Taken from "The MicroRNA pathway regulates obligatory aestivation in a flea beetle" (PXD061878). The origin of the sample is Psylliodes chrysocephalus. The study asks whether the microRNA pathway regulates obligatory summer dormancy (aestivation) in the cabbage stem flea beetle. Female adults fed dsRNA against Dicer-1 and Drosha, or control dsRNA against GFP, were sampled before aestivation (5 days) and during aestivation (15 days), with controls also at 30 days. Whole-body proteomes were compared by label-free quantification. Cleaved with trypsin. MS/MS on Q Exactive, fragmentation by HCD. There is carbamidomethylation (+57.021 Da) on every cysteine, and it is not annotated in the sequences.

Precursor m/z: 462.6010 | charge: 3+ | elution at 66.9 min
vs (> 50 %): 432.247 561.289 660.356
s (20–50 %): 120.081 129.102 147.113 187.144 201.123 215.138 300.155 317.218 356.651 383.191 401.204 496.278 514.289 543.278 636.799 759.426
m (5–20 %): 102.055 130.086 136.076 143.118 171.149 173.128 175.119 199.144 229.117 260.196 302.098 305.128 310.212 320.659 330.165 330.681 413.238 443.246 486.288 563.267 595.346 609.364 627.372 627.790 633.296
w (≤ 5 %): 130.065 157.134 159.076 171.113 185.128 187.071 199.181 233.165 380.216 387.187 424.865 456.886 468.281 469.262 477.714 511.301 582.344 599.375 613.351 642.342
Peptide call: LTLDALVVEN(deam)GLK
Match confidence: confident, 99%
Other possibilities: n/a
Mods: deamidation on N10
Calculated monoisotopic mass: 1384.7813 Da
Matched intensity: 76%
Bond coverage: 10 of 12
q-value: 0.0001
Protein match: Apolipophorin (PSYICH_LOCUS3168, A0A9P0CET2)
Neutral mass: 1384.781 Da
Order taken from the database: L1-T2, L3-D4
Ion assignments: E immonium 102.055; y1-H2O 129.102; y1-NH3 130.086; internal GL-CO 143.118; y1 147.113; internal AL-CO 157.134; internal DA-CO 159.076; internal GL 171.113; internal VV-CO 171.149; internal AL 185.128; internal DA 187.071; a2 187.144; internal VV 199.144; internal LD-CO 201.123; b2 215.138; internal LD 229.117; y2 260.196; internal LDA 300.155; internal EN(deam)G 302.098; b3-H2O 310.212; y3 317.218; internal TLD 330.165; y6++ 330.681; y7++ 380.216; internal TLDA 401.204; internal LDAL 413.238; y4 432.247; b4 443.246; b5-H2O 496.278; b5 514.289; y5-H2O 543.278; y5 561.289; a6 599.375; b6-H2O 609.364; b6 627.372; y6-H2O 642.342; y6 660.356; y7 759.426